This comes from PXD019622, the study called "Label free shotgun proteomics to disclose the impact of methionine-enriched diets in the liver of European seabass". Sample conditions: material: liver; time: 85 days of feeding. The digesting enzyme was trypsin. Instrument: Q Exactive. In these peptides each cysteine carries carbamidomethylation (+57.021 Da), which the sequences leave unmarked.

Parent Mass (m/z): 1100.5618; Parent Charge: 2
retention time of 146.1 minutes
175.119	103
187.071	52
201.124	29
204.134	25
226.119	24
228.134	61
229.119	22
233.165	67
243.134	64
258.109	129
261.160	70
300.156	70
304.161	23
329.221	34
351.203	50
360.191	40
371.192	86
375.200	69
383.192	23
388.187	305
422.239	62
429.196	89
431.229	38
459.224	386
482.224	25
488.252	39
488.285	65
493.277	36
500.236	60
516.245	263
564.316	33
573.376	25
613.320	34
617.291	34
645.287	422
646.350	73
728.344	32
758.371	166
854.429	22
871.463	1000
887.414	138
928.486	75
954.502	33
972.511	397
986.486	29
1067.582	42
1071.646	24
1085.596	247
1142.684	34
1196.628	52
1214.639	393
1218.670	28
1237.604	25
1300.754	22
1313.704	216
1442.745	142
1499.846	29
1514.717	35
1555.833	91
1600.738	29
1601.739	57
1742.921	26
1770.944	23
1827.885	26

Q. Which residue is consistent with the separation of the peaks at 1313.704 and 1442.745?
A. The peaks are 129.041 apart, matching glutamate (E) with residue mass 129.043.

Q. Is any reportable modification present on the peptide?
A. Yes, the peptide bears cyclisation to pyroglutamate on the N-terminus.

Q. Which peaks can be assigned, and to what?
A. 175.12 [y1], 304.16 [y2], 375.20 [y3], 488.29 [y4], 646.35 [y6], 871.46 [y8], 972.51 [y9], 1085.60 [y10], 1214.64 [y11], 1313.70 [y12], 1442.75 [y13], 1555.83 [y14], 388.19 [b3], 459.22 [b4], 516.25 [b5], 645.29 [b6], 758.37 [b7], 887.41 [b8], 986.49 [b9], 854.43 [y8-NH3], 954.50 [y9-H2O], 1067.58 [y10-H2O], 1196.63 [y11-H2O], 360.19 [a3], 431.23 [a4], 488.25 [a5], 617.29 [a6], 187.07 [int(GE)], 201.12 [int(EV-CO)], 226.12 [int(PQ)], 229.12 [int(EV)], 243.13 [int(EL)], 258.11 [int(AGE)], 300.16 [int(GEL)], 371.19 [int(LAGE)], 429.20 [int(GELE)]

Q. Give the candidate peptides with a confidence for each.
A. [Gln->pyro-Glu]-QYLAGELEVELTPQGTLAER 99%

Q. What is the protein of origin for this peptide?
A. Succinyl-CoA:3-ketoacid-coenzyme A transferase (oxct1a, A0A8C4H571), residues 137 to 156.

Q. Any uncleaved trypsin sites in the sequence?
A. None present.

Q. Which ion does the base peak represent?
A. m/z: 871.463 | Ion: y8 | Description: the last 8 residues (PQGTLAER), charge 1+